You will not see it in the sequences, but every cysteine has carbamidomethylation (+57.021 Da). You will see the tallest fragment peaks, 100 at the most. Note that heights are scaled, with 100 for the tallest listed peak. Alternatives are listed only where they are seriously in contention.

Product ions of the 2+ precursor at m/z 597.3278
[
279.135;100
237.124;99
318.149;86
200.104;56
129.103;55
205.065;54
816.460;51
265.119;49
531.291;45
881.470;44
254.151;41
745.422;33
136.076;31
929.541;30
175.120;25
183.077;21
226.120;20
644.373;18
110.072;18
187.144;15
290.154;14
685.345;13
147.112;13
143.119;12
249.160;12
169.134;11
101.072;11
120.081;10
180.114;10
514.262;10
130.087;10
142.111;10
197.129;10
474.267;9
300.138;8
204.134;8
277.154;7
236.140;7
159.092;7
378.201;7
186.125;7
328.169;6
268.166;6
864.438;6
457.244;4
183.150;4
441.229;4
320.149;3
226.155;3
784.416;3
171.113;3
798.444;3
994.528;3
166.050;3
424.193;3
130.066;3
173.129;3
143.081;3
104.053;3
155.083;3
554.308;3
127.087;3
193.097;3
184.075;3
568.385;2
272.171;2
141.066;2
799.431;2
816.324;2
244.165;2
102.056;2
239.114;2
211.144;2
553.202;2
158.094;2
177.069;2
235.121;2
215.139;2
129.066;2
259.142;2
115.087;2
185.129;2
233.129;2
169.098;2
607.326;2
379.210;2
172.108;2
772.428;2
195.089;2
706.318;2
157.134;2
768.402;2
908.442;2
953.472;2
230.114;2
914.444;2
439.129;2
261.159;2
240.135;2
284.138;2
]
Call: TYIATIGPTTR
Assignment confidence: 99%
Competing matches: -
Elemental formula: C53H88N14O17
Matched intensity: 34%
Cleavages seen: 7 of 10
Source protein: Uroporphyrinogen-III synthase (NCU02395, Q7S4P0)
Species: Neurospora crassa
Measured neutral mass: 1192.641 Da
Residues whose order the peaks leave open: T1-Y2, P8-T10
Assigned peaks: imm Y at 136.076, y1-NH3 at 158.094, y1 at 175.120, a2 at 237.124, y2-NH3 at 259.142, b2 at 265.119, int(IGP) at 268.166, b3 at 378.201, y4-NH3 at 457.244, y4 at 474.267, y5-NH3 at 514.262, y5 at 531.291, y6 at 644.373, y7 at 745.422, y8-H2O at 798.444, b8-H2O at 799.431, y8 at 816.460, y9 at 929.541

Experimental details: The sample is from Neurospora crassa. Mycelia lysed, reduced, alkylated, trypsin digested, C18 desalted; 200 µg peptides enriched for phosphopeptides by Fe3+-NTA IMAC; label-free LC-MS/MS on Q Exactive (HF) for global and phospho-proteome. Conditions of this sample: strain: FGSC 2489; genotype: wild type; medium: Vogel's salts, pre-grown on 2% sucrose; treatment: D-xylose; dose: 2 mM; time: 2 minute. The sample was digested using trypsin.